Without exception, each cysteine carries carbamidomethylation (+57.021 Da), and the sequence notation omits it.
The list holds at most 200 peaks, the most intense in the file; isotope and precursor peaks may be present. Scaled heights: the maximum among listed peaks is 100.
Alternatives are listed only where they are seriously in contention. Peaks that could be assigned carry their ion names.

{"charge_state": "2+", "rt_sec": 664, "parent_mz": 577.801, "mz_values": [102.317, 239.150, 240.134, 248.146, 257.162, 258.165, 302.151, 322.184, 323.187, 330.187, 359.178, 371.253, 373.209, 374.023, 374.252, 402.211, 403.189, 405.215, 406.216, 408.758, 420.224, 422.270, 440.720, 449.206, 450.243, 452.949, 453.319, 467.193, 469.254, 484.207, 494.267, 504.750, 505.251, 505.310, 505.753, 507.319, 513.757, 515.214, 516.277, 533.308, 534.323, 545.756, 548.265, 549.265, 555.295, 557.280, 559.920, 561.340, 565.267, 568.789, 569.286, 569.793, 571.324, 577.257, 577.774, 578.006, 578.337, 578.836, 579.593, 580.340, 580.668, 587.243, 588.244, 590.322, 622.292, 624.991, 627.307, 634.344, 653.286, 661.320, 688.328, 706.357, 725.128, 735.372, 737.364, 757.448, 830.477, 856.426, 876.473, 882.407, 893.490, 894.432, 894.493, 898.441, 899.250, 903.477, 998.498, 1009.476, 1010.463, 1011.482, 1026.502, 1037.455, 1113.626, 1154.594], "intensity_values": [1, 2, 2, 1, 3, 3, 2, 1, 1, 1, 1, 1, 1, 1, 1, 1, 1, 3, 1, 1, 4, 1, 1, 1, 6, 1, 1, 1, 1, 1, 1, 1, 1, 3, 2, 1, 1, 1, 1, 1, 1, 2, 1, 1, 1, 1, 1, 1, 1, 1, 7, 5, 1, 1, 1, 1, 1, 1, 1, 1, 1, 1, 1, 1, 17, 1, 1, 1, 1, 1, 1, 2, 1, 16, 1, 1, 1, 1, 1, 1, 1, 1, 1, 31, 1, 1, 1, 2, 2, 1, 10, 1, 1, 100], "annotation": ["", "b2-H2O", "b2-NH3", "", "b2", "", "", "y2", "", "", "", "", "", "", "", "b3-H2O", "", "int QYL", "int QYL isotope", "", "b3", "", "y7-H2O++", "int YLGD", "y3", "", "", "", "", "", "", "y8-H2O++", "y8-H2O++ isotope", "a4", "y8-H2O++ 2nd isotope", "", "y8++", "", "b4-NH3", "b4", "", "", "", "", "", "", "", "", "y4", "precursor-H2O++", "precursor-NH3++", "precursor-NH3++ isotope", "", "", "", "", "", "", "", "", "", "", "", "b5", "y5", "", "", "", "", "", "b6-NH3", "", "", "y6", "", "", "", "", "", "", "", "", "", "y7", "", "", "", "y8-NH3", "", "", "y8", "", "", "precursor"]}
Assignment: KQYLGDQFR (near certain, 99%)
PTMs: none
Elemental formula: C52H79N15O15
Calculated monoisotopic mass: 1153.5880 Da
Cleavages seen: 7 of 8
Protein match: ABC transporter related (Amuc_0679, B2UPY1)
Precursor neutral mass: 1153.587 Da
Residues whose order the peaks leave open: F8-R9

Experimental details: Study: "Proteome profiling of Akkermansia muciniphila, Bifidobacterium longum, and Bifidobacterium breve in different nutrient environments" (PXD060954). Organism of origin: Akkermansia muciniphila ATCC BAA-835. Conditions of this sample: strain: ATCC BAA-835; treatment: monoculture; medium: BHI base medium; material: cell pellet; time: 24 h. Cleaved with trypsin. The measurements were made on timsTOF Pro.